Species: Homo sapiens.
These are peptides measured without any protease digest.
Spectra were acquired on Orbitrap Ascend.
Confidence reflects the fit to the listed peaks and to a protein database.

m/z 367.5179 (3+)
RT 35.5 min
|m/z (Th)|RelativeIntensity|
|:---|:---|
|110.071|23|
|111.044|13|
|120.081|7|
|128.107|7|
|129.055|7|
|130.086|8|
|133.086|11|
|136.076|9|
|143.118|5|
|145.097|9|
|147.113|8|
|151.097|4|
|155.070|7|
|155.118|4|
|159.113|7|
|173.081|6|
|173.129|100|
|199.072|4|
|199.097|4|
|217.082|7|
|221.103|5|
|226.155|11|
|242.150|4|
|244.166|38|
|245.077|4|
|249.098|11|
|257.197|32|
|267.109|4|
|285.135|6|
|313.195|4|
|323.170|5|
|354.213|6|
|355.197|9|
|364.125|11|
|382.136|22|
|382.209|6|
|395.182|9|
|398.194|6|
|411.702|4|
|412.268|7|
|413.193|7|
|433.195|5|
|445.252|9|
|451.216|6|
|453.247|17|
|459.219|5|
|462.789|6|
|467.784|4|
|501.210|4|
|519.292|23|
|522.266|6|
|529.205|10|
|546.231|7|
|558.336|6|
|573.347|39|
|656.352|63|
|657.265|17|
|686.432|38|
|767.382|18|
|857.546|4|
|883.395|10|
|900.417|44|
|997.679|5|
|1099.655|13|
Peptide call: SIDEHFQPK
Chance of being right: 99%
Modifications: none; Monoisotopic mass: 1099.5298 Da; Error: +1.9 ppm; Share of listed intensity explained: 55%; Bonds covered: 5 of 8; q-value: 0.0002; Organism: Homo sapiens; Order not shown by the fragments: S1-I2, D3-E4, F6-Q7
Annotation: 110.071 H immonium | 120.081 F immonium | 130.086 y_1-NH3 | 147.113 y_1 | 173.129 a_2 | 217.082 DE-CO internal | 226.155 y_2-H2O | 244.166 y_2 | 245.077 DE internal | 249.098 EH-H2O internal | 267.109 EH internal | 285.135 HF internal | 354.213 y_3-H2O | 355.197 y_3-NH3 | 364.125 DEH-H2O internal | 382.136 DEH internal | 413.193 HFQ internal | 519.292 y_4 | 529.205 DEHF internal | 656.352 y_5 | 767.382 y_6-H2O | 883.395 y_7-NH3 | 900.417 y_7